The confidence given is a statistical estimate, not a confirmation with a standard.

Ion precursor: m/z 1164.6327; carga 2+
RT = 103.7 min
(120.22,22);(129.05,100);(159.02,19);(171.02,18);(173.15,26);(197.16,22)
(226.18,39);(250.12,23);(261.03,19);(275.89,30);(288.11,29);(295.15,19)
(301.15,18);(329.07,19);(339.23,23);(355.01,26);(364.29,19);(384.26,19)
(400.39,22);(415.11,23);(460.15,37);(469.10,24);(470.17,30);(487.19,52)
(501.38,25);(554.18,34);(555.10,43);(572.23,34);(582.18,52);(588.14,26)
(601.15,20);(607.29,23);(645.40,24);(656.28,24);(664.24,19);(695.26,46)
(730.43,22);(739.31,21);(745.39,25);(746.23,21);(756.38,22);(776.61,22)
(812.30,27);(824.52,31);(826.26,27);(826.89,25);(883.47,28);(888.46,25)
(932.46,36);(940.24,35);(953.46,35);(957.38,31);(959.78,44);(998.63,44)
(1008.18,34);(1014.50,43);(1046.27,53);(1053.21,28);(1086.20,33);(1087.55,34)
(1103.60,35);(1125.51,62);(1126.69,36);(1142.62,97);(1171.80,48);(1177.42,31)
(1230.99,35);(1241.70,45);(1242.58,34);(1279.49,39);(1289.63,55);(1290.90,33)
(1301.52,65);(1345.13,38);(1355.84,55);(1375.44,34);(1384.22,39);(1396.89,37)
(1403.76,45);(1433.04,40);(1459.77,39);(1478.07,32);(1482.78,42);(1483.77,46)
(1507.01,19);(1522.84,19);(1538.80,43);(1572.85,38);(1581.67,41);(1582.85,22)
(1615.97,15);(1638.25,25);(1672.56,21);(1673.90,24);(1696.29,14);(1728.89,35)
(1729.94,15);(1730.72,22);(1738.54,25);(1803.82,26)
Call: SIDNGIFVQLVQGNSPASLAGLK
Conf.: 0.99
Modified residues: none; Elemental formula: C103H170N28O33; Calculated monoisotopic mass: 2327.2485 Da; Backbone bonds with an ion: 9 of 22; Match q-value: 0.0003; Protein: MGC81274 protein (sdcbp.L, Q66JA3); Residues: 128-150; Neutral mass: 2327.251 Da
Peak annotations: y1-18 129.05 | y12 1142.62 | b5 487.19 | b6-18 582.18 | y15 M+1 1483.77 | y13 1241.70 | y11 1014.50 | y15 1482.78 | y16 1581.67 | b15 1572.85 | y17 1728.89 | y13 M+1 1242.58 | b10 1087.55 | a6 or y12^2 572.23 | y10 or b9-17 957.38 | b5-17 470.17 | a3 288.11 | a2 173.15 | y5 501.38 | b5-18 469.10 | b7-17 730.43 | y8 756.38 | y16 M+1 1582.85 | y8-17 739.31 | y17 M+1 1729.94

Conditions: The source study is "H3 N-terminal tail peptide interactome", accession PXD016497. Species of origin: Xenopus laevis. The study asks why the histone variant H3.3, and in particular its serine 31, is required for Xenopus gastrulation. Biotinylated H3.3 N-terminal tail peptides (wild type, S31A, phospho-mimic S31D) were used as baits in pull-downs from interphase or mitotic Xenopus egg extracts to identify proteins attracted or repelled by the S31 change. Recorded for this sample: material: egg extract; extract: biotinylated H3.3 N-terminal tail peptide pull-down, streptavidin beads. Proteins were subjected to digestion with trypsin. Instrument: Orbitrap Fusion, HCD. Fragment m/z values are accurate only to about 0.5.